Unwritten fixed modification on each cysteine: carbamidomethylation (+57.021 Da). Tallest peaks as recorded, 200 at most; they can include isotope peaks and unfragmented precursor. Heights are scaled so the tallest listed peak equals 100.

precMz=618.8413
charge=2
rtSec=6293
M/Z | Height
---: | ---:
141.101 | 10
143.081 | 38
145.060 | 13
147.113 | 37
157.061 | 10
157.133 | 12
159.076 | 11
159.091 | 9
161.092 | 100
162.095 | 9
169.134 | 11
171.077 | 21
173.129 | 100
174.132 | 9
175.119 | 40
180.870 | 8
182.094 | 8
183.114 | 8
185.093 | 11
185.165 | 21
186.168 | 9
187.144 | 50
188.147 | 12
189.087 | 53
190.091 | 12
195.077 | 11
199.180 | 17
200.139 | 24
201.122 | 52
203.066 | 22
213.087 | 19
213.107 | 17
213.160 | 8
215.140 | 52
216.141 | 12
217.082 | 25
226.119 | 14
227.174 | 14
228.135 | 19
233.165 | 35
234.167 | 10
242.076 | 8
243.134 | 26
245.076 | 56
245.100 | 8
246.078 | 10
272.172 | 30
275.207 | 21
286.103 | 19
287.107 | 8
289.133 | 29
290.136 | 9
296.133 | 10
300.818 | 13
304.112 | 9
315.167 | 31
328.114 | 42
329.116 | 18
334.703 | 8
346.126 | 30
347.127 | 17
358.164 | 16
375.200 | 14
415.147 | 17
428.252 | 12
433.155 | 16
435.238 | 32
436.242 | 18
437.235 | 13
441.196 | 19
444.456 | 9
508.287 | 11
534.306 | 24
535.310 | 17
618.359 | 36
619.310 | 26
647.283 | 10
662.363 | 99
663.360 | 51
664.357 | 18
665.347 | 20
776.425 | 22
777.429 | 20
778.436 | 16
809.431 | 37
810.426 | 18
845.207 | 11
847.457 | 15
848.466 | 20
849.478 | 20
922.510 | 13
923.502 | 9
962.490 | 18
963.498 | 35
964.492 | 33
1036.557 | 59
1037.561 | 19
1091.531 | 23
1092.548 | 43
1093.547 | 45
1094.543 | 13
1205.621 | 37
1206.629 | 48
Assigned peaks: 175.119 -> y1, 662.363 -> y5, 809.431 -> y6, 922.510 -> y7, 1036.557 -> y8, 201.122 -> b2, 315.167 -> b3, 428.252 -> b4, 963.498 -> b8, 183.114 -> b2-H2O, 173.129 -> a2, 375.200 -> NLF internal, 174.132 -> a2 M+1, 663.360 -> y5 M+1, 964.492 -> b8 M+1, 1037.561 -> y8 M+1
Best candidate: TVNLFPQYVR
Confidence: confident
Lower-ranked matches: none
Monoisotopic mass: 1235.6663 Da | Share of listed intensity explained: 25% | Cleavages seen: 6 of 9 | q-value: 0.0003 | Measured neutral mass: 1235.668 Da
Probable co-eluting peptide: TSDETLLEDAIEVCKK (3+), giving 147.113 -> y1, 189.087 -> b2, 275.207 -> y2, 304.112 -> b3, 433.155 -> b4, 435.238 -> y3, 534.306 -> y4

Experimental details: The sample was obtained from Rattus norvegicus. Sample details: strain: Sprague-Dawley; material: liver; treatment: none (standard diet alone); dose: 0 mg/kg body weight; medium: standard diet; time: 12 weeks. Cleaved with trypsin. Instrument and fragmentation method: Q Exactive, HCD.